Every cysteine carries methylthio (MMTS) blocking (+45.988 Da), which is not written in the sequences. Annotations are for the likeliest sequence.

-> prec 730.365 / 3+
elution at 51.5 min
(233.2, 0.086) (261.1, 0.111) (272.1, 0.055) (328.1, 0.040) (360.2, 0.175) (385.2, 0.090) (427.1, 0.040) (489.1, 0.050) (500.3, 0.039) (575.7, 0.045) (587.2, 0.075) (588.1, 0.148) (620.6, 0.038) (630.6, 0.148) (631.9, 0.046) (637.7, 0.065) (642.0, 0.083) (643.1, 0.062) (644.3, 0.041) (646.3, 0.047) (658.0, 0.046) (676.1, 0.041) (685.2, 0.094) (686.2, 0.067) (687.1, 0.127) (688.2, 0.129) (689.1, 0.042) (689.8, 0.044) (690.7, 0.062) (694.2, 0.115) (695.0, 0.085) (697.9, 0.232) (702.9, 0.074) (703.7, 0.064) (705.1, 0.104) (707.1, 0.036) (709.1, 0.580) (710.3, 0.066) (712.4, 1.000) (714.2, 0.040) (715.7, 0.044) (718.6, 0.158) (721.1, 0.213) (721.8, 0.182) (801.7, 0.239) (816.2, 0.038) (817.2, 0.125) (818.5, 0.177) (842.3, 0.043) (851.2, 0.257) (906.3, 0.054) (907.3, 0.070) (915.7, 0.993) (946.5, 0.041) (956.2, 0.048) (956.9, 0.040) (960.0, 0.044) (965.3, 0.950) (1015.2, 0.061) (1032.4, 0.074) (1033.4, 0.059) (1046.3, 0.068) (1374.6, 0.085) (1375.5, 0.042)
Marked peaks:
* 272.1 = y2
* 385.2 = y3
* 500.3 = y4
* 587.2 = y5
* 688.2 = y6
* 1046.3 = y9
* 851.2 = y15 2+
* 915.7 = y16 2+
* 965.3 = y17 2+
* 261.1 = b2
* 360.2 = b3
* 489.1 = b4
* 588.1 = b5
* 685.2 = b6-NH3
* 233.2 = a2
* 687.1 = y12 2+ or b12 2+
* 801.7 = y14 2+ or b14 2+
* 817.2 = y7 or b7
* 689.1 = y6 isotope
Top hit: M[+15.9949]LVEVNDVVKNDETSDIPR
How sure: 99%
Other possibilities: n/a
Mods: oxidation on M1; Theoretical neutral mass: 2188.0682 Da; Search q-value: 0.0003; Protein match: Very long-chain specific acyl-CoA dehydrogenase, mitochondrial (acdh-12, Q19057); Protein positions: 81-99; Organism: Caenorhabditis elegans; Stretches of unproven order: M1-L2, N6-K10, N11-E13, P18-R19

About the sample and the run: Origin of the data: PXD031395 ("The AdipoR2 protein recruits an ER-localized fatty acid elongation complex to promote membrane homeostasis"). Species listed for the study: Caenorhabditis elegans and Homo sapiens. The sample: material: whole worms; extract: anti-HA immunoprecipitate; method: Orbitrap Fusion, CID ion trap. The protease used was trypsin. Fragmentation by CID. Fragment m/z values are accurate only to about 0.5.